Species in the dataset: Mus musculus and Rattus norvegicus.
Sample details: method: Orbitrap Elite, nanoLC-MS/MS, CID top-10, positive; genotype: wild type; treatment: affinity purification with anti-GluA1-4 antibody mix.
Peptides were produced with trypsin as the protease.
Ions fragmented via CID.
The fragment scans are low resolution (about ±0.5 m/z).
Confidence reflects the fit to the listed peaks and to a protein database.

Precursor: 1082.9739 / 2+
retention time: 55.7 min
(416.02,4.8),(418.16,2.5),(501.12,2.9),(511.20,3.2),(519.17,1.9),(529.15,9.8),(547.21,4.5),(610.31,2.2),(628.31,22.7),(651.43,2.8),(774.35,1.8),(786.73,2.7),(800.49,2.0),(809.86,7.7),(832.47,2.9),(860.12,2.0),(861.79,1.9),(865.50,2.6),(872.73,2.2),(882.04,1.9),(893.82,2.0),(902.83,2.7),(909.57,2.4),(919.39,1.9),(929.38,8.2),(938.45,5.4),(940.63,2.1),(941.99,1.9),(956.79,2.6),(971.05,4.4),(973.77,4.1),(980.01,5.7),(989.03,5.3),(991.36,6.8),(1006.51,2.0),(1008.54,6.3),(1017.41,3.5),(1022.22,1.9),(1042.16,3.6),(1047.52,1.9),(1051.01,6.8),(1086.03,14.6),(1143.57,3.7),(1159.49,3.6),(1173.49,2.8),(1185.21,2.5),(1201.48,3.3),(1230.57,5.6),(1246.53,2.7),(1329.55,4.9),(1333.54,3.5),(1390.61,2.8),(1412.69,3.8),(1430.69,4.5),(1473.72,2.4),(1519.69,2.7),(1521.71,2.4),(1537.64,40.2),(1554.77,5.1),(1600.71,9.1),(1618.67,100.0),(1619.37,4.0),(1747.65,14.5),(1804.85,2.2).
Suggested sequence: SMQSIPC[Carbamidomethyl]MSHSSGM[Oxidation]PLGATGL
Match probability: 0.99
Alternative assignments: none in contention
PTMs: carbamidomethylation on C7 and oxidation on M14
Chemical formula: C87H145N25O31S4
Explained intensity: 64%
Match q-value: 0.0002
Residues whose order the peaks leave open: S1-I5, C7-M8, P15-L16, A18-L21
Identified fragments: 416.02 b4-H2O, 418.16 y5, 529.15 b5-H2O, 547.21 b5, 610.31 y7-H2O, 628.31 y7, 809.86 y16²⁺, 832.47 y9, 919.39 y10, 929.38 b18-H2O²⁺, 1006.51 y11, 1143.57 y12, 1159.49 b10, 1230.57 y13, 1246.53 b11, 1333.54 b12, 1390.61 b13, 1519.69 b14-H2O, 1521.71 y15, 1537.64 b14, 1600.71 y16-H2O, 1618.67 y16, 1747.65 b16, 1804.85 b17